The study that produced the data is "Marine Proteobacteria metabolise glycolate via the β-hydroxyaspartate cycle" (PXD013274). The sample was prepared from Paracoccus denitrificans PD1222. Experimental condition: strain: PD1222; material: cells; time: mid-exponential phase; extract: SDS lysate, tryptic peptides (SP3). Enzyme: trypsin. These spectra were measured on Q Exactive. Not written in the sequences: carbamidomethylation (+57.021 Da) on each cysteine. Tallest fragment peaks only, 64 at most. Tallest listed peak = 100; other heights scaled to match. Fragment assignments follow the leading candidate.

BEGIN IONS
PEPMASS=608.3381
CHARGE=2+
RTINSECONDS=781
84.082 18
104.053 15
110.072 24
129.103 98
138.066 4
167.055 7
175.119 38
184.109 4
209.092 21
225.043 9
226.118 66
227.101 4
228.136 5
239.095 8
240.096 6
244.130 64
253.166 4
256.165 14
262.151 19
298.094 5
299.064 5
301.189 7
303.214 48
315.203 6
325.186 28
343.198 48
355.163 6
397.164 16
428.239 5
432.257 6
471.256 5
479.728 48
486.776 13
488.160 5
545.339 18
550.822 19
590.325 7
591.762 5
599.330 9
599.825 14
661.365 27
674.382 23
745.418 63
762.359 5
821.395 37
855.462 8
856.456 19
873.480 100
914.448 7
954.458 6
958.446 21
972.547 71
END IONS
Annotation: y1 +R (175.119); y2 +K (303.214); y3 +E (432.257); y4 +I (545.339); y5 +E (674.382); y6 +A (745.418); y7 +Q (873.480); y8 +V (972.547); y8++ (486.776); y9++ +K (550.822); b2 +DK (244.130); b3 +V (343.198); b4 +Q (471.256); y7-H2O (855.462); y7-NH3 (856.456); y7-H2O++ (428.239); b2-H2O (226.118); b2-NH3 (227.101); b3-H2O (325.186); a3 (315.203); p-H2O++ (599.330); p-NH3++ (599.825); internal VQ (228.136); immonium K-NH3 (84.082)
Likeliest peptide: DKVQAEIEKR 99%
Modified residues: none
Calculated monoisotopic mass: 1214.6619 Da
Explained intensity: 61%
Cleavages seen: 9 of 9
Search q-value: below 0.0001
Organism: Paracoccus denitrificans
Precursor neutral mass: 1214.662 Da
Order taken from the database: none